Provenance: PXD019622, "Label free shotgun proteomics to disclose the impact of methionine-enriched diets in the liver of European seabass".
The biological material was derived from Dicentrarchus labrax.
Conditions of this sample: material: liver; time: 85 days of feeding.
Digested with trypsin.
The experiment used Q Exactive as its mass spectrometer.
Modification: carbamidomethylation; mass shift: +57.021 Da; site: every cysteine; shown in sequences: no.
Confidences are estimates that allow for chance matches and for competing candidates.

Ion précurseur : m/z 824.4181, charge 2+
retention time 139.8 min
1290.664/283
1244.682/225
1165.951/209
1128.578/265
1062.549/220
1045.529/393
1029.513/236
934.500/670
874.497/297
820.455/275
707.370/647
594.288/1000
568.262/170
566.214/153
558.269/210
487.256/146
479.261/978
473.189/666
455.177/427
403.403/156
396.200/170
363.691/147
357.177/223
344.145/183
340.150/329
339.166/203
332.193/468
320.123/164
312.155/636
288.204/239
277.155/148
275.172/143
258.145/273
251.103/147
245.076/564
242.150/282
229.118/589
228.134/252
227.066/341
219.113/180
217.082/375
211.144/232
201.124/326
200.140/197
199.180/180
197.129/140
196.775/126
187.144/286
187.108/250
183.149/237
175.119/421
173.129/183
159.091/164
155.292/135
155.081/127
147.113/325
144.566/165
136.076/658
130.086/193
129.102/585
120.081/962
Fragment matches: F immonium = 120.08, y1-H2O = 129.10, y1-NH3 = 130.09, y1 = 147.11, internal-NL-CO = 200.14, internal-DI-CO = 201.12, a2 = 217.08, b2-H2O = 227.07, internal-NL = 228.13, internal-DI = 229.12, internal-LQ = 242.15, b2 = 245.08, y2-NH3 = 258.15, y2 = 275.17, internal-DFG = 320.12, y3 = 332.19, b3-H2O = 340.15, internal-DID = 344.15, internal-DLQ = 357.18, b4-H2O = 455.18, b4 = 473.19, y4 = 479.26, b5-H2O = 568.26, y5 = 594.29, y6 = 707.37, y7 = 820.46, y8 = 934.50, y9-NH3 = 1045.53, y9 = 1062.55, y11 = 1290.66
Likeliest peptide: EDIDLQNLIDFGQK, probability 99%
Modifications: none
Molecular formula: C72H114N18O26
Calculated monoisotopic mass: 1646.8152 Da
Explained intensity: 64%
Backbone bonds with an ion: 12 of 13
Precursor neutral mass: 1646.822 Da
Order not shown by the fragments: E1-D2